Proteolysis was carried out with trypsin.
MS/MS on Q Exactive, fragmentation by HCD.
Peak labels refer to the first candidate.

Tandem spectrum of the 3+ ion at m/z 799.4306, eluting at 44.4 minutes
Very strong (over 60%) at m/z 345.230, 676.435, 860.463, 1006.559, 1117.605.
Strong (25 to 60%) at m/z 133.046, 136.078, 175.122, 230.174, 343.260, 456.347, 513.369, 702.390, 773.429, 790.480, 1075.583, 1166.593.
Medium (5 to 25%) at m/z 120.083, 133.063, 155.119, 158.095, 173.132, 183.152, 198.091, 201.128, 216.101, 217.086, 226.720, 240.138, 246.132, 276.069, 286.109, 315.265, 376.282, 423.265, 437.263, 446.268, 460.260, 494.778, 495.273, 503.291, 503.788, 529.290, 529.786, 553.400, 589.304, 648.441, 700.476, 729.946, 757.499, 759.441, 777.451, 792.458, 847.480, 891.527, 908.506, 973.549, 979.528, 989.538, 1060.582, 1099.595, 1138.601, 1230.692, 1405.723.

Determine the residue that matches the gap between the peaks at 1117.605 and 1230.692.
The gap amounts to 113.087; the matching residue is leucine or isoleucine (L/I) at residue mass 113.084.

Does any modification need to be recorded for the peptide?
Modified: yes (a TMT 6/10/11-plex tag on the N-terminus and carbamidomethylation on C8).

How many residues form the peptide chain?
The peptide has 20 residues.

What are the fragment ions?
imm(C(cam)) = 133.046 | imm(Y) = 136.078 | y1-17 = 158.095 | internal SI-28 = 173.132 | y1 = 175.122 | internal NT-18 = 198.091 | internal SI = 201.128 | internal NT = 216.101 | internal TD = 217.086 | tag ion = 230.174 | internal DC[Carbamidomethyl] = 276.069 | a1 = 315.265 | b1 = 343.260 | y3 = 345.230 | b2 = 456.347 | y4 = 460.260 | b3 = 513.369 | y5 = 589.304 | a4 = 648.441 | b4 = 676.435 | y6 = 702.390 | y7 = 773.429 | b5 = 790.480 | y8 = 860.463 | b6 = 891.527 | y9 = 973.549 | b7-17 = 989.538 | b7 = 1006.559 | y10 = 1060.582 | y11-18 = 1099.595 | y11 = 1117.605 | a8 = 1138.601 | b8 = 1166.593 | y12 = 1230.692 | b11-18 = 1405.723

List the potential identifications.
  [TMT6plex]-LLGYNTDC[Carbamidomethyl]IGSISAIEDGLR [99%]

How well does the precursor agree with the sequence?
The computed m/z is 799.4158; the error is therefore +18.5 ppm.

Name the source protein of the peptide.
Bifunctional 3-dehydroquinate dehydratase/shikimate dehydrogenase, chloroplastic (EMB3004, Q9SQT8), residues 417 to 436 (not unique: other genes encoding it, 2).

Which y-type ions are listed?
y1, y3, y4, y5, y6, y7, y8, y9, y10, y11 and y12.

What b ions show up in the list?
b1, b2, b3, b4, b5, b6, b7 and b8.